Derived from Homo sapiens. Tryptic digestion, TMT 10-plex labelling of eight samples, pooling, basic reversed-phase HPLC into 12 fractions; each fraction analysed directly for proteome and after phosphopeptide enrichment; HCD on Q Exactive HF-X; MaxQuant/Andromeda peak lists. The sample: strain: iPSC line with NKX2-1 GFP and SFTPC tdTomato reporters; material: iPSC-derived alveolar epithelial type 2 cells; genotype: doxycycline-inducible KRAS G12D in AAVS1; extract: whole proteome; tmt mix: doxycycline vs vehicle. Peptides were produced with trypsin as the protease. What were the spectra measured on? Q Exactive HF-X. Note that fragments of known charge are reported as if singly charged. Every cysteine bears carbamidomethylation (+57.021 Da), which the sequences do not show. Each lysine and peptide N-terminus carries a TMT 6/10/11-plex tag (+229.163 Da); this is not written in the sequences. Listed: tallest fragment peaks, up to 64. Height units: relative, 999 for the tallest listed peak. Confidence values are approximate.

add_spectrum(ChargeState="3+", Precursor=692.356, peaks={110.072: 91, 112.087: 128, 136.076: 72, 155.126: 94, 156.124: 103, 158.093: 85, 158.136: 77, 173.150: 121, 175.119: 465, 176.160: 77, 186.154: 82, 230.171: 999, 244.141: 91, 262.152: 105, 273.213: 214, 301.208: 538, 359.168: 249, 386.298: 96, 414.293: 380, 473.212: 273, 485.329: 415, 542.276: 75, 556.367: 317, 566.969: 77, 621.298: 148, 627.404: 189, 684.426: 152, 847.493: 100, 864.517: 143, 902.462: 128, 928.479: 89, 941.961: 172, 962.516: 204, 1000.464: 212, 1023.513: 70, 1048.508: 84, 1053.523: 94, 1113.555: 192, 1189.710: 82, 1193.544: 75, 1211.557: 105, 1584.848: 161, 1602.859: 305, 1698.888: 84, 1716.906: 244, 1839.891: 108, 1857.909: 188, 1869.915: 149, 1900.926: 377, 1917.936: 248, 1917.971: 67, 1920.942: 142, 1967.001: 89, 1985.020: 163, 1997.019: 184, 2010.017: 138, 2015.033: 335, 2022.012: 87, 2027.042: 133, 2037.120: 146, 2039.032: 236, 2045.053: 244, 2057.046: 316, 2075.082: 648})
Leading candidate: ALAAAGYDVEKNNSR plus a calcium ion in place of two protons (+37.947 Da), site not determined
Posterior probability: 0.90
Measured neutral mass: 2074.046 Da
Interpreted peaks: Imm-R-NH3 (112.087); Imm-Y (136.076); y1-NH3 (158.093); y1 (175.119); whole tag (230.171); y2-H2O (244.141); y2 (262.152); a1 (273.213); b1 (301.208); y3-NH3 (359.168); a2 (386.298); b2 (414.293); y4-NH3 (473.212); b3 (485.329); b4 (556.367); b5 (627.404); b6 (684.426); b7 (847.493); b8 (1000.464); y8-NH3 (1211.557)